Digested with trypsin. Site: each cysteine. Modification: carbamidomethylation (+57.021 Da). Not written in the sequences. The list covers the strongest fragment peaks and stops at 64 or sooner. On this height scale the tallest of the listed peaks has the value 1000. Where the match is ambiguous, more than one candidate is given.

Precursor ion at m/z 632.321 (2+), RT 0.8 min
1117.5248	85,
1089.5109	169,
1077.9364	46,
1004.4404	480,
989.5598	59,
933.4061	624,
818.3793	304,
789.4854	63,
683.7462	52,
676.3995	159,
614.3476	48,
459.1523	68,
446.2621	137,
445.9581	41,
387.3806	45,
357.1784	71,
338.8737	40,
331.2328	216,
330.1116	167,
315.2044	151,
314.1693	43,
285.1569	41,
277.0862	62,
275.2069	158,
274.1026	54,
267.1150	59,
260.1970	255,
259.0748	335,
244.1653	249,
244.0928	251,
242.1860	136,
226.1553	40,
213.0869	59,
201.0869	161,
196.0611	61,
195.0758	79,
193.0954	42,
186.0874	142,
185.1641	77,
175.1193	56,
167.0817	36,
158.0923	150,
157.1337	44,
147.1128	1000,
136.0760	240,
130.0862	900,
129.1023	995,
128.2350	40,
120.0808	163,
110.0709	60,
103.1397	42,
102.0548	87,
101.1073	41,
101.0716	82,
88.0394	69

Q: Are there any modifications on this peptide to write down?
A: None.

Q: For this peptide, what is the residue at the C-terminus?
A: K, lysine.

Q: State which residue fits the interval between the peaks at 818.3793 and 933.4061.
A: Taking the difference yields 115.0268, in agreement with aspartate (D), residue mass 115.0269.

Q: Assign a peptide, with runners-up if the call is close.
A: NAVRDFDDALK
Certainty: 99%
Other possibilities: -

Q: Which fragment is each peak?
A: 88.04 = immonium D, 101.11 = immonium K, 120.08 = immonium F, 129.10 = y1-H2O, 130.09 = y1-NH3, 147.11 = y1, 158.09 = a2, 186.09 = b2, 242.19 = y2-H2O, 260.20 = y2, 285.16 = b3, 331.23 = y3, 446.26 = y4, 818.38 = b7, 933.41 = b8, 1004.44 = b9, 1117.52 = b10

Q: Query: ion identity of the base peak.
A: That's y1 at m/z 147.1128, in other words the last residue (K), charge 1+.

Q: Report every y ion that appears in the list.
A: y1, y2, y3 and y4.

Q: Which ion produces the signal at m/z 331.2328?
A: m/z 331.2328 is assigned as y3, that is, the last 3 residues (ALK), charge 1+.

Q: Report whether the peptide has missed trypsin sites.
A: Number missed: 1, directly after R4.